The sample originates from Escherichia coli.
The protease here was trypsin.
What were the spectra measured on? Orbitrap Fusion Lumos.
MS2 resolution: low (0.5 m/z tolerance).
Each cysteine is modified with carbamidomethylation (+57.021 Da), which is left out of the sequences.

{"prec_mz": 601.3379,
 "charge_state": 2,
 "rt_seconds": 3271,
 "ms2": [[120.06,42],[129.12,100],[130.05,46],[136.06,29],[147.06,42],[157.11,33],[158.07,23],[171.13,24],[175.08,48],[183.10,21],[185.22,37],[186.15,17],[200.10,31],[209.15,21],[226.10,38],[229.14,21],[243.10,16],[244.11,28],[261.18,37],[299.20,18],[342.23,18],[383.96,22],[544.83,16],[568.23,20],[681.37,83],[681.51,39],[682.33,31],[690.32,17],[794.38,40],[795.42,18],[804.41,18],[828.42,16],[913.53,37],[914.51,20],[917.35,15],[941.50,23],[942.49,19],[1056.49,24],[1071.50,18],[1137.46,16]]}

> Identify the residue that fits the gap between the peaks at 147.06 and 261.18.
The distance between the peaks is 114.12, which fits the residue mass of asparagine (N), 114.04.

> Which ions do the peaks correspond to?
129.12 y1-H2O, 681.37 b6, 147.06 y1, 120.06 imm(F), 794.38 b7, 261.18 y2, 244.11 y2-NH3, 941.50 b8, 183.10 a2, 795.42 b7 iso1, 1071.50 y9-NH3, 243.10 y2-H2O, 544.83 y9 2+

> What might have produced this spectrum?
LPARQDLFNK, 0.99

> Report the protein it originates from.
Glycerol-3-phosphate acyltransferase (plsB, P58130), residues 210 to 219.

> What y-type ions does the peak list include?
y1, y2 and y9.

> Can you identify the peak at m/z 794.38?
m/z 794.38, ion b7, the first 7 residues (LPARQDL), charge 1+.